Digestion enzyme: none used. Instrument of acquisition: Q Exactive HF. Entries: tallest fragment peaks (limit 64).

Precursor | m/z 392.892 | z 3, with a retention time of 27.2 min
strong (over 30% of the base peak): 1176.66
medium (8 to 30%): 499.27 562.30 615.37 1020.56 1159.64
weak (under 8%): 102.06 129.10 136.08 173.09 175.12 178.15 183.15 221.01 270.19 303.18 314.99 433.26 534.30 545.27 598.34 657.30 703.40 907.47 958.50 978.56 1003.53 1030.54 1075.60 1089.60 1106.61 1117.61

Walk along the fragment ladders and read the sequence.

With a charge of 3+, the precursor at m/z 392.892 amounts to 1175.654 Da as a neutral molecule.

Reading from the C-terminal end, the y series starts at water plus a proton (19.018):
y1 175.12: +156.10 = R
y2 303.18: +128.06 = Q
y 615.37: +312.19 = possibly R + R
y 907.47: +292.10 = a gap, perhaps E + Y
y 1020.56: +113.09 = L/I
From the last y ion up to MH+: 156.10 = R

With a proton (1.007) as the starting point, the b ladder from the N-terminus reads:
b2 270.19: +269.18 = a gap, perhaps L/I + R
b3 433.26: +163.07 = Y
b4 562.30: +129.04 = E

What the steps support is RLYE{312.19}QR; they leave the rest open. L is written for L/I.

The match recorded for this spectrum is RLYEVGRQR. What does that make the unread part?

Gap 312.19 -> VGR (312.191)
The whole peptide comes to 1175.652 Da, against 1175.654 measured.

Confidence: 99%
Peak labels:
102.06 → Imm-E
136.08 → Imm-Y
175.12 → y1
270.19 → b2
303.18 → y2
433.26 → b3
499.27 → y4-NH3
534.30 → a4
545.27 → b4-NH3
562.30 → b4
598.34 → y5-NH3
615.37 → y5
907.47 → y7
1003.53 → y8-NH3
1020.56 → y8
1176.66 → p